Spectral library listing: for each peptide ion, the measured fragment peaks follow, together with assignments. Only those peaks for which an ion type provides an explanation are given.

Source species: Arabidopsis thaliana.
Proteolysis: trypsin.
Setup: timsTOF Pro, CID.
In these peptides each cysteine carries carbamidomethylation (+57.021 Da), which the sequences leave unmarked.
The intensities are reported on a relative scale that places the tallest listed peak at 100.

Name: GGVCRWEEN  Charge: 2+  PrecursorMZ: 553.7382
- 244.097  6 y2-H2O
- 358.677  5 b6 2+
- 391.143  3 y3
- 423.195  8 b7 2+
- 530.258  26 b5
- 602.290  4 internal VCRW
- 632.266  6 internal CRWE
- 698.321  3 b6-H2O
- 699.301  4 b6-NH3
- 715.322  17 y5-H2O
- 716.296  3 y5-NH3
- 716.344  13 b6
- 733.327  12 y5
- 817.384  7 a7
- 845.385  52 b7
- 875.347  26 y6-H2O
- 893.370  100 y6
- 974.412  12 b8
- 992.436  4 y7
- 993.446  4 y7 isotope
Confidence: confident